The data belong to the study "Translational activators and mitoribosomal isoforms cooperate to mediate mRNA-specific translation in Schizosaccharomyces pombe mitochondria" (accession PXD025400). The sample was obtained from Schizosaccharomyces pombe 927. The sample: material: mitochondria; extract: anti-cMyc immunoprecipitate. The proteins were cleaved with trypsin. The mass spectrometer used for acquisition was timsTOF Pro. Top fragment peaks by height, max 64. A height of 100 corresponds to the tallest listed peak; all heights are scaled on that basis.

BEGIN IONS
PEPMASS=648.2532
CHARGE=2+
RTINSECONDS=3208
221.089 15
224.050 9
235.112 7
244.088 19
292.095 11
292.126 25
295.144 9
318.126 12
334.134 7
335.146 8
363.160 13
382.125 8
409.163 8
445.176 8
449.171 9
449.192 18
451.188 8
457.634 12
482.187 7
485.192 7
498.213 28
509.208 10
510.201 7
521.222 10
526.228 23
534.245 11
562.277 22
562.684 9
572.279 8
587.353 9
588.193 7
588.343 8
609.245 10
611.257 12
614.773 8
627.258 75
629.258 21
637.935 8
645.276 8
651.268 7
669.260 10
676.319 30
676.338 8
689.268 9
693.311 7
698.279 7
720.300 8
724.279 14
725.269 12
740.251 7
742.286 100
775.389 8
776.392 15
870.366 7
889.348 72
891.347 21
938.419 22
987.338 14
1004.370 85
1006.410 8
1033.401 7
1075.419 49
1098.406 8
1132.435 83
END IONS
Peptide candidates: {"YGADFDEYC[+57.0215]R": "near certain"}
Chemical formula: C56H74N14O20S | Calculated monoisotopic mass: 1294.4925 Da | Precursor mass error: -0.5 ppm | Share of listed intensity explained: 55% | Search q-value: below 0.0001 | Protein match: Delta(24(24(1)))-sterol reductase (sts1, P36209) | Protein positions: 433-442 | Protein's organism: Schizosaccharomyces pombe | Order taken from the database: C9-R10
Assignments: 335.15: y2 | 498.21: y3 | 627.26: y4 | 742.29: y5 | 889.35: y6 | 445.18: y6++ | 1004.37: y7 | 1075.42: y8 | 1132.44: y9 | 221.09: b2 | 292.13: b3 | 669.26: b6 | 318.13: y2-NH3 | 609.25: y4-H2O | 724.28: y5-H2O | 725.27: y5-NH3 | 987.34: y7-NH3